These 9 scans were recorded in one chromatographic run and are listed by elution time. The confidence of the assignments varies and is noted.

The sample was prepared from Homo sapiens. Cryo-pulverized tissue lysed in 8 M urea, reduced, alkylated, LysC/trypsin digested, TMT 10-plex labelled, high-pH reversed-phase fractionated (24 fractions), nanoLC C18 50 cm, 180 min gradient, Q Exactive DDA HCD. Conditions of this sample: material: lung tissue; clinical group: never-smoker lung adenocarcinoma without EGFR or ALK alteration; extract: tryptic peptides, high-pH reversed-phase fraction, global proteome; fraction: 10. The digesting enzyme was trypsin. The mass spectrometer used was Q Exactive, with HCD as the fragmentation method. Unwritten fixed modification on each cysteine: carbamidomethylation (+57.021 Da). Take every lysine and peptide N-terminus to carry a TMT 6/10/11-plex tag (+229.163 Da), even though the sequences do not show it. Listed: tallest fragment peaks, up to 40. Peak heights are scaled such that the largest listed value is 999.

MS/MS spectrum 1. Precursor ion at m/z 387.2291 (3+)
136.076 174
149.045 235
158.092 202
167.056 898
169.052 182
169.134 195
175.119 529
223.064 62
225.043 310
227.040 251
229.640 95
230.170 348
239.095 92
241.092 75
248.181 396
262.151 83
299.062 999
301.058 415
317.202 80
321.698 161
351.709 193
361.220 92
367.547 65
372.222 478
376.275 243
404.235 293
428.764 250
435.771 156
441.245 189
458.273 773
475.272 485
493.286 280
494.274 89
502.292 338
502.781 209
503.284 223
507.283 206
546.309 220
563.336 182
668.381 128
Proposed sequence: SSAARPVSR
Reliability: secure, 99%
Competing matches: n/a
Explained intensity: 37%
Bond coverage: 8 of 8
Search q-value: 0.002
Measured neutral mass: 1158.665 Da
Labelled peaks: 158.092 is y1-NH3; 175.119 is y1; 229.640 is y4(2+); 230.170 is intact tag; 262.151 is y2; 317.202 is b1; 351.709 is b5(2+); 361.220 is y3; 404.235 is b2; 441.245 is y4-NH3; 458.273 is y4; 475.272 is b3; 493.286 is b8(2+); 546.309 is b4; 668.381 is y6-NH3

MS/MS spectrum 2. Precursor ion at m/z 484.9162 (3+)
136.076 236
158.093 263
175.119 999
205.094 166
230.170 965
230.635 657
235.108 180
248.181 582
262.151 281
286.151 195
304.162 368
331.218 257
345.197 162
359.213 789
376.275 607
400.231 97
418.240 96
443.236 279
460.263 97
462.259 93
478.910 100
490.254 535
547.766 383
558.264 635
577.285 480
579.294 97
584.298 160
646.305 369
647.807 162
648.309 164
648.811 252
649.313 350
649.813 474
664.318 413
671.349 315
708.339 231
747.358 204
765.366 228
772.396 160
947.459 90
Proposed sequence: EMSSTLDRER
Reliability: secure, 99%
Competing matches: n/a
Explained intensity: 67%
Bond coverage: 8 of 9
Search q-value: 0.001
Measured neutral mass: 1451.727 Da
Labelled peaks: 158.093 is y1-NH3; 175.119 is y1; 230.170 is intact tag; 230.635 is y3(2+); 286.151 is y2-H2O; 304.162 is y2; 331.218 is a1; 359.213 is b1; 443.236 is y3-NH3; 460.263 is y3; 462.259 is a2; 478.910 is precursor-H2O(3+); 490.254 is b2; 547.766 is y9(2+); 558.264 is y4-NH3; 577.285 is b3; 646.305 is b4-H2O; 664.318 is b4; 671.349 is y5-NH3; 747.358 is b5-H2O; 765.366 is b5; 772.396 is y6-NH3

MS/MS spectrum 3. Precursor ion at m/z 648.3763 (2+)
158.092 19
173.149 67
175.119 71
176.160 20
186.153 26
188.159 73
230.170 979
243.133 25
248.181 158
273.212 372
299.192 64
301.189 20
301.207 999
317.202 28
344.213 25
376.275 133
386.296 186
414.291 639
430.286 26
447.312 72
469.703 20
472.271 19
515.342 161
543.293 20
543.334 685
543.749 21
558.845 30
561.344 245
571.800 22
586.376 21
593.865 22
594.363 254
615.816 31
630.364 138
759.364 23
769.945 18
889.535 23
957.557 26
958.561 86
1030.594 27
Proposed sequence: unassigned
Measured neutral mass: 1294.738 Da

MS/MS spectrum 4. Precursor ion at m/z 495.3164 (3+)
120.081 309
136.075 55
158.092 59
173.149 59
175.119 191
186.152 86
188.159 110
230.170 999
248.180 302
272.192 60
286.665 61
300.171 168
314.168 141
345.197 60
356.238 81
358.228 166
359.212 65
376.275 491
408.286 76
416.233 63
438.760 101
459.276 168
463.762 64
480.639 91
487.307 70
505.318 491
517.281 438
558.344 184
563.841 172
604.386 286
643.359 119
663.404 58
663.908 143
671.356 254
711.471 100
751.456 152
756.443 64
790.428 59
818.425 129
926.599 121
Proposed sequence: QTVPTPVRK
Reliability: favoured, 75%
Competing matches: n/a
Measured neutral mass: 1482.927 Da
Labelled peaks: 230.170 is intact tag; 356.238 is y4-NH3(2+); 358.228 is b1; 376.275 is y1; 459.276 is b2; 558.344 is b3; 711.471 is y4-NH3; 756.443 is b5; 926.599 is y6

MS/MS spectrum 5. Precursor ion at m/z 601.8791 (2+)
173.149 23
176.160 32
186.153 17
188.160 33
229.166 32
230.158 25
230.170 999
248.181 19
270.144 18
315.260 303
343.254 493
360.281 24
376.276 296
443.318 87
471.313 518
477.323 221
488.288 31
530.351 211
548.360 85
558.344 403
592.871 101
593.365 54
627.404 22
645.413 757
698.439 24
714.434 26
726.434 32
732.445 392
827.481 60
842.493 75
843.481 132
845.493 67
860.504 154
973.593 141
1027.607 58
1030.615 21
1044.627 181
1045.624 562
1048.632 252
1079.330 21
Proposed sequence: LQSPATK
Reliability: probable, 95%
Competing matches: n/a
Explained intensity: 78%
Bond coverage: 6 of 6
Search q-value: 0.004
Measured neutral mass: 1201.744 Da
Labelled peaks: 230.170 is intact tag; 270.144 is int(PAT); 315.260 is a1; 343.254 is b1; 376.276 is y1; 443.318 is a2; 471.313 is b2; 477.323 is y2; 530.351 is a3; 548.360 is y3; 558.344 is b3; 592.871 is precursor-H2O(2+); 593.365 is precursor-NH3(2+); 627.404 is y4-H2O; 645.413 is y4; 698.439 is a5; 714.434 is y5-H2O; 726.434 is b5; 732.445 is y5; 827.481 is b6; 842.493 is y6-H2O; 843.481 is y6-NH3; 860.504 is y6

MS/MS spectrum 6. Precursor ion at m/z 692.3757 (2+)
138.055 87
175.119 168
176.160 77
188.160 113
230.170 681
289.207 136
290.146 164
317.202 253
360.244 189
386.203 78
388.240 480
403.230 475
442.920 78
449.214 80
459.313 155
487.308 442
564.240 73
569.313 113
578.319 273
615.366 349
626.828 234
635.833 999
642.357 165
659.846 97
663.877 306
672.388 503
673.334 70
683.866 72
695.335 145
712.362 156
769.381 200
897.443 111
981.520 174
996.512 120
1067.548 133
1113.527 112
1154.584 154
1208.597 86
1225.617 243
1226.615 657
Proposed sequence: not identified
Measured neutral mass: 1382.737 Da

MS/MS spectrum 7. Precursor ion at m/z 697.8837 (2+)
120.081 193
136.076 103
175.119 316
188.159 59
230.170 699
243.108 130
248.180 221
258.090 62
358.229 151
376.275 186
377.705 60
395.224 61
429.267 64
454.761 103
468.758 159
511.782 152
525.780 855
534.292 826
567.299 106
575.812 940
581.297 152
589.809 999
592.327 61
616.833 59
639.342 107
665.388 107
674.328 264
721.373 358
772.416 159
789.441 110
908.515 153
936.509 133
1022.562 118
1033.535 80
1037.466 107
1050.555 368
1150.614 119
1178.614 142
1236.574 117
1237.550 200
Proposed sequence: unassigned
Measured neutral mass: 1393.753 Da

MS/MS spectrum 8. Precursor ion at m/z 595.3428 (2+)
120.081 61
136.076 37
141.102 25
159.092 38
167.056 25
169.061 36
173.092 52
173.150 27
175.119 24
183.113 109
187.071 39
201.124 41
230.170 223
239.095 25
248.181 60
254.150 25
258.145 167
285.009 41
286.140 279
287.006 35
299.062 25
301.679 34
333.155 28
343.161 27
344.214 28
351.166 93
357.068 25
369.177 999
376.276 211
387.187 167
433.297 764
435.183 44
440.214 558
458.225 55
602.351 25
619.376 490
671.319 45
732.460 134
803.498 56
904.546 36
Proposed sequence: LFELADPR
Reliability: outside chance, 30%
Competing matches: n/a
Measured neutral mass: 1188.671 Da
Labelled peaks: 120.081 is imm(F); 175.119 is y1; 230.170 is intact tag; 619.376 is b3; 732.460 is b4; 803.498 is b5

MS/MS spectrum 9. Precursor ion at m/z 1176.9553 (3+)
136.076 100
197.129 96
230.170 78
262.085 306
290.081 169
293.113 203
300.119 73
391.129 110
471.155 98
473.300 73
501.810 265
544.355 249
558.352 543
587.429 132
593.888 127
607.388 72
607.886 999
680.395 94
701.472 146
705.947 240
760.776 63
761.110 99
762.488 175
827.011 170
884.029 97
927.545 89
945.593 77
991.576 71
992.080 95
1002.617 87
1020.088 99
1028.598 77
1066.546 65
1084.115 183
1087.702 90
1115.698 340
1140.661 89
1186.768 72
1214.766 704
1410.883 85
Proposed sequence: no confident match
Measured neutral mass: 3527.844 Da